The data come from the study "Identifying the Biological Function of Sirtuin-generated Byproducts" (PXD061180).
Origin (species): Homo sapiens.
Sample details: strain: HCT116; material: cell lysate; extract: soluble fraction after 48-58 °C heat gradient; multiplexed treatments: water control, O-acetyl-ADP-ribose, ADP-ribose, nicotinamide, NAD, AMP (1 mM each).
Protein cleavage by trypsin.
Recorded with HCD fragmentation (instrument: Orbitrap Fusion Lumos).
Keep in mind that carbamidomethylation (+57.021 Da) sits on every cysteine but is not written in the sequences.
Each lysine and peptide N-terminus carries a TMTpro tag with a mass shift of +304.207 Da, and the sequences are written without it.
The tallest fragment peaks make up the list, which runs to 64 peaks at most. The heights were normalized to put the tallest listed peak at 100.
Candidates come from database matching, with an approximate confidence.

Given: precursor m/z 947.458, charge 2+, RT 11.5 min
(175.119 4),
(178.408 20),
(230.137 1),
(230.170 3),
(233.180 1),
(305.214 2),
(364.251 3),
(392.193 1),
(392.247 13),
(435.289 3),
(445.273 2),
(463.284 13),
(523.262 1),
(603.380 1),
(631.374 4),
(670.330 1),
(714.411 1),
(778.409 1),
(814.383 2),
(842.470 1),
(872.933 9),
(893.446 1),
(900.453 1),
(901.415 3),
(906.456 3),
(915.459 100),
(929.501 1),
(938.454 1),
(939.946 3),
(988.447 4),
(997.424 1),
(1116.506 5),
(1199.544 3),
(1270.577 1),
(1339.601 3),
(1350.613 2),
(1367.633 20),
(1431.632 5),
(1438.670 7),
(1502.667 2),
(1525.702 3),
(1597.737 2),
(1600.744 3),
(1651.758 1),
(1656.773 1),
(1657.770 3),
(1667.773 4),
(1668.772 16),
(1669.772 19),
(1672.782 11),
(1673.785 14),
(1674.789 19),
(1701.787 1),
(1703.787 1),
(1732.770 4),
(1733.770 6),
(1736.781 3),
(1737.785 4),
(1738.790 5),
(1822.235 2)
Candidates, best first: {"SAPAM[Oxidation]QSSGSFNYAR": 0.99}
Modified residues: oxidation on M5; Explained intensity: 55%; From protein: Palladin (PALLD, Q8WX93); Organism: Homo sapiens
Identified fragments: y1 (175.119); whole tag (305.214); a1 (364.251); y3-NH3 (392.193); b1 (392.247); a2 (435.289); b2-H2O (445.273); b2 (463.284); y4 (523.262); a4 (603.380); b4 (631.374); y5 (670.330); b5-CH4SO (714.411); b5 (778.409); y7 (814.383); b6-CH4SO (842.470); y8 (901.415); prec-CH4SO++ (915.459); b7-CH4SO (929.501); prec-H2O++ (938.454); y9 (988.447); y10 (1116.506); y11-CH4SO (1199.544); y12-CH4SO (1270.577); y13-CH4SO (1367.633); y13 (1431.632); y14-CH4SO (1438.670); y14 (1502.667); b14-H2O (1701.787)